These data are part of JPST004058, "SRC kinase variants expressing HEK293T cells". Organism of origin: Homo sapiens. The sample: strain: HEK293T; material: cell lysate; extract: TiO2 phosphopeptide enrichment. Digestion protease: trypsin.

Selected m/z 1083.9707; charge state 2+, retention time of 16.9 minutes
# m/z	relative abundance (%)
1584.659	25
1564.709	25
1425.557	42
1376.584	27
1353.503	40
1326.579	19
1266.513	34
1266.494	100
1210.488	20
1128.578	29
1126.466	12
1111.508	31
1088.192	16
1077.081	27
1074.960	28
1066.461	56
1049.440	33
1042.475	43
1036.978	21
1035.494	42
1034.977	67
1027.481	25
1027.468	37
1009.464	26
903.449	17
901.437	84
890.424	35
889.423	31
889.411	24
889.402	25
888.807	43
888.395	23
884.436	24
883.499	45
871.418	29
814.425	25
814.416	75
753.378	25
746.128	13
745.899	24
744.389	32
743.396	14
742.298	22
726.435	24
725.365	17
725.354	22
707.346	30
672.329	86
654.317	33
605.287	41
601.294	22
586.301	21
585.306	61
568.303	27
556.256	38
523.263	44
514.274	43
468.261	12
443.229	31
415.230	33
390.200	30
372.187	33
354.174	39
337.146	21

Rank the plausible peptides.
AAASAAAASAASGS[+79.9663]PGPGEGSAGGEK
Probability correct: 99%

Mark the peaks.
  354.174 b5-H2O
  372.187 b5
  390.200 y4
  415.230 a6
  443.229 b6
  556.256 y13-H3PO4++
  585.306 b8
  605.287 y7
  654.317 b9-H2O
  672.329 b9
  725.354 b10-H2O
  814.416 b11
  888.395 y10
  889.402 y10 iso1
  901.437 b12
  1027.481 b14-H3PO4
  1034.977 prec-H3PO4++
  1042.475 y12
  1074.960 prec-H2O++
  1111.508 y13-H3PO4
  1266.494 y14
  1326.579 y16-H3PO4
  1376.584 b17

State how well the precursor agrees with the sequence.
The error is +1.9 ppm relative to the theoretical m/z of 1083.9686.

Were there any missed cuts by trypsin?
No, none.